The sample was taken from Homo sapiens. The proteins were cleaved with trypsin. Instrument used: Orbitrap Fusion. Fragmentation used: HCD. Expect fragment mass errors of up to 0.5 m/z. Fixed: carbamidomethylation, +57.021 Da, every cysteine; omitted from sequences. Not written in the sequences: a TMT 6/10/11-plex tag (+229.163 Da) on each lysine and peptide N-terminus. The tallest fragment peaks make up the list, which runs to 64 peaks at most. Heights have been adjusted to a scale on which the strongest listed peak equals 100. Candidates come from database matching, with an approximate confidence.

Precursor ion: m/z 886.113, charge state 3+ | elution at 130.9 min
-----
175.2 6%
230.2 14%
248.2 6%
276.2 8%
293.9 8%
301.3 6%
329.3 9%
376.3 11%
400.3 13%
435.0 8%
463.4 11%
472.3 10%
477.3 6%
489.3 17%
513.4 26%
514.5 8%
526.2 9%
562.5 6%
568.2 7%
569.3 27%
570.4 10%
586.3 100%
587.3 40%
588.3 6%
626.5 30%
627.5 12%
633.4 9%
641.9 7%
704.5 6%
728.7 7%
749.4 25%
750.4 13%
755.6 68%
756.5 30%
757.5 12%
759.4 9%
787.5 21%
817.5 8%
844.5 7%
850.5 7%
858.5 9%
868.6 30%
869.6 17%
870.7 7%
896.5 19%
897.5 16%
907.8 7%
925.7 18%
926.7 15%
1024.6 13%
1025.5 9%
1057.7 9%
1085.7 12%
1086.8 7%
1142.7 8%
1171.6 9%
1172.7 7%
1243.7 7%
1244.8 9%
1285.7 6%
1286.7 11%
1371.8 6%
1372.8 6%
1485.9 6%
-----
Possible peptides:
1) VALLELGCGTGANFQFYPPGCR, probability 0.99
Modified residues: only the fixed ones
Molecular formula: C116[13C]4H183N30[15N]O33S2
Calculated mass: 2655.3141 Da
Share of listed intensity explained: 75%
Bond coverage: 18 of 21
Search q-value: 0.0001
From protein: Thiol S-methyltransferase TMT1B (TMT1B, Q6UX53)
Location: 72-93
Protein's organism: Homo sapiens
Stretches of unproven order: G11-A12, P19-C21
Peaks accounted for: y5 (586.3), b5 (755.6), y5 13C (587.3), b6 (868.6), b5 13C (756.5), b4 (626.5), y5-NH3 (569.3), b3 (513.4), y6 (749.4), y7 (896.5), b7 (925.7), y4 (489.3), b6 13C (869.6), y8 (1024.6), b2 (400.3), y6 13C (750.4), b8 (1085.7), b4 13C (627.5), b7^2 (463.4), y5-NH3 13C (570.4), y4-NH3 (472.3), b1 (329.3), a8 (1057.7), y9 (1171.6), y8 13C (1025.5), b6^2 (435.0), b9 (1142.7), y5^2 (293.9), b3 13C (514.5), b8 13C (1086.8), b10 (1243.7), b7-H2O (907.8), b11-H2O^2 (641.9), y9 13C (1172.7), b12 (1371.8), a1 (301.3), y10 (1285.7), y1 (175.2), b12 13C (1372.8), b13 (1485.9)